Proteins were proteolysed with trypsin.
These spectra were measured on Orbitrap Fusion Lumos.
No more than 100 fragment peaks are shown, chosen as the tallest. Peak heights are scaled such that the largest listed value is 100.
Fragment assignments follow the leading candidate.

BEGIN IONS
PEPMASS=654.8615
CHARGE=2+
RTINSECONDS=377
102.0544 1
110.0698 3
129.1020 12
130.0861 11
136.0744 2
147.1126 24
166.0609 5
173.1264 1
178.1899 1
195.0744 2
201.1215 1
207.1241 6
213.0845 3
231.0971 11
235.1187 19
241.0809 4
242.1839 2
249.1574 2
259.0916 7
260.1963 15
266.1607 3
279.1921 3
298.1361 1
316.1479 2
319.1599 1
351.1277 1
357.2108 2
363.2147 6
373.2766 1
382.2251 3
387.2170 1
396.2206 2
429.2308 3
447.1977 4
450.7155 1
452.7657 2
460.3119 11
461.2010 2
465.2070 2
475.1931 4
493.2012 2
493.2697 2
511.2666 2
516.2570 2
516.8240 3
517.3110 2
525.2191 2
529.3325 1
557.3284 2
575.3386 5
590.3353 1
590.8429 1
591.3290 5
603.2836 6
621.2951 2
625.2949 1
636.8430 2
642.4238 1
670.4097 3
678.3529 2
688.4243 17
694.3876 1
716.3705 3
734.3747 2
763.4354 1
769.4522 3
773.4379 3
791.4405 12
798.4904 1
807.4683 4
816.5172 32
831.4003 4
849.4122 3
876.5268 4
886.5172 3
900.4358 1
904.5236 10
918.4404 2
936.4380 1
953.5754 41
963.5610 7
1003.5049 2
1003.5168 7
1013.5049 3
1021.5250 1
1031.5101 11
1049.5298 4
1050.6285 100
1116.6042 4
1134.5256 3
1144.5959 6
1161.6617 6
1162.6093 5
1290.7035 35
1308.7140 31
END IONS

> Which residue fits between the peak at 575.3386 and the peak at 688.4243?
Taking the difference yields 113.0857, in agreement with leucine or isoleucine (L/I), residue mass 113.0841.

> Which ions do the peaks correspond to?
147.1126 (y1), 260.1963 (y2), 373.2766 (y3), 460.3119 (y4), 575.3386 (y5), 688.4243 (y6), 816.5172 (y7), 953.5754 (y8), 1050.6285 (y9), 590.3353 (y10++), 259.0916 (b2), 493.2012 (b4), 621.2951 (b5), 734.3747 (b6), 849.4122 (b7), 936.4380 (b8), 1049.5298 (b9), 1162.6093 (b10), 129.1020 (y1-H2O), 130.0861 (y1-NH3), 242.1839 (y2-H2O), 557.3284 (y5-H2O), 670.4097 (y6-H2O), 517.3110 (y9-NH3++), 1161.6617 (y10-H2O), 241.0809 (b2-H2O), 475.1931 (b4-H2O), 603.2836 (b5-H2O), 716.3705 (b6-H2O), 831.4003 (b7-H2O), 918.4404 (b8-H2O), 1031.5101 (b9-H2O), 516.2570 (b9-H2O++), 1144.5959 (b10-H2O), 102.0544 (a1), 231.0971 (a2), 465.2070 (a4), 1021.5250 (a9), 1308.7140 (p), 173.1264 (int. SL-CO), 201.1215 (int. SL), 207.1241 (int. PH-CO), 235.1187 (int. PH), 266.1607 (int. HK), 316.1479 (int. LDS), 357.2108 (int. KLD), 363.2147 (int. PHK), 429.2308 (int. LDSL), 678.3529 (int. PHKLDS), 110.0698 (Imm-H)

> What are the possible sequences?
EEPHKLDSLLK, probability 0.99

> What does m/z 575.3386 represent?
At m/z 575.3386 the ion is y5, which denotes the last 5 residues (DSLLK), charge 1+.

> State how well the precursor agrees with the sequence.
Using the theoretical m/z of 654.8615, one obtains an error of -0.1 ppm.

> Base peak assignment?
mz=1050.6285; ion=y9; description=the last 9 residues (PHKLDSLLK), charge 1+

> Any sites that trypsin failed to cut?
1 in total, after K5.